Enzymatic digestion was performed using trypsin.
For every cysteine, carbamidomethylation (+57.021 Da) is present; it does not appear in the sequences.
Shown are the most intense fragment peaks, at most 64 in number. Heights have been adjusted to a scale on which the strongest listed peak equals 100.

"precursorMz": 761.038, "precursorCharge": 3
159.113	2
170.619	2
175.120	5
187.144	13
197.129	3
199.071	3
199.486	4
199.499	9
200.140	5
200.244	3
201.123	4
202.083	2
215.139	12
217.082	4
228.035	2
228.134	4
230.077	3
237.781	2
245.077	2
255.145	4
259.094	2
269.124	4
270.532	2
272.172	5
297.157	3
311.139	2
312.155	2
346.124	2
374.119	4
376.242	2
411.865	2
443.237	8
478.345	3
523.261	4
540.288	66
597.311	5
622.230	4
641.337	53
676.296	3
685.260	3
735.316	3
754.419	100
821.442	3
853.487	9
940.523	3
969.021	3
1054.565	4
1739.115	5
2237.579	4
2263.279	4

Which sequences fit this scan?
LTDEEFYSELNSVITPGNPR
Reliability: 99%

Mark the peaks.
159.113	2 unknown
170.619	2 unknown
175.120	5 y1
187.144	13 a2
197.129	3 b2-H2O
199.071	3 TD-H2O internal
199.486	4 unknown
199.499	9 unknown
200.140	5 LN-CO internal
200.244	3 unknown
201.123	4 unknown
202.083	2 NS internal
215.139	12 b2
217.082	4 TD internal
228.035	2 unknown
228.134	4 LN internal
230.077	3 unknown
237.781	2 unknown
245.077	2 DE internal
255.145	4 y2-NH3
259.094	2 EE internal
269.124	4 PGN internal
270.532	2 unknown
272.172	5 y2
297.157	3 unknown
311.139	2 FY internal
312.155	2 b3-H2O
346.124	2 TDE internal
374.119	4 DEE internal
376.242	2 unknown
411.865	2 unknown
443.237	8 y4
478.345	3 unknown
523.261	4 y5-NH3
540.288	66 y5
597.311	5 unknown
622.230	4 unknown
641.337	53 y6
676.296	3 unknown
685.260	3 unknown
735.316	3 b6
754.419	100 y7
821.442	3 unknown
853.487	9 y8
940.523	3 y9
969.021	3 unknown
1054.565	4 y10
1739.115	5 unknown
2237.579	4 unknown
2263.279	4 unknown

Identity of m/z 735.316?
The m/z 735.316 peak is b6, meaning the first 6 residues (LTDEEF), charge 1+.